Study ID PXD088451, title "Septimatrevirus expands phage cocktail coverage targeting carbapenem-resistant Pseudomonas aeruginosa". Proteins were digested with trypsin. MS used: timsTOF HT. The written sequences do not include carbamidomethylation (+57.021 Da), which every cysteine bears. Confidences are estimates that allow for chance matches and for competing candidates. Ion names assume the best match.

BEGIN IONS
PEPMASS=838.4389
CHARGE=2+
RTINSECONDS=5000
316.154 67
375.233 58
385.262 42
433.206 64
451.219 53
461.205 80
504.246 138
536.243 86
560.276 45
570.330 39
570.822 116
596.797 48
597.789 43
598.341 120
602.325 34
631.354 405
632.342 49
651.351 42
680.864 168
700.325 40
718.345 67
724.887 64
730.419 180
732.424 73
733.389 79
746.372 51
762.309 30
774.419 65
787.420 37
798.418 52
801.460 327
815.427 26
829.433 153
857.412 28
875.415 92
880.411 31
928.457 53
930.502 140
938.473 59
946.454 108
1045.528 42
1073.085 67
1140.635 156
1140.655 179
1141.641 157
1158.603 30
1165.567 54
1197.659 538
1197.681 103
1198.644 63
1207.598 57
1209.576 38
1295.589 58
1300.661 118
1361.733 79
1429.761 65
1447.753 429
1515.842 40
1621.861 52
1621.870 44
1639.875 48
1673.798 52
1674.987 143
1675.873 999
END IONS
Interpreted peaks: 316.15 is b3 | 375.23 is y3 | 461.21 is b4-H2O | 536.24 is b5 | 570.82 is y11^2 | 631.35 is y6 | 680.86 is y13^2 | 730.42 is y7 | 746.37 is b7 | 801.46 is y8 | 829.43 is p-H2O^2 | 857.41 is b8-H2O | 875.42 is b8 | 930.50 is y9 | 946.45 is b9 | 1045.53 is b10 | 1140.64 is y11 | 1141.64 is y11 iso1 | 1197.66 is y12 | 1447.75 is y14 | 1675.87 is p
Peptide: EVSYGPLEAVGQALSR 0.99
Molecular formula: C73H118N20O25; Error: +3.3 ppm; Backbone bonds with an ion: 9 of 15; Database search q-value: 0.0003; Residues the ladder does not order: E1-V2, P6-L7, G11-A13, L14-R16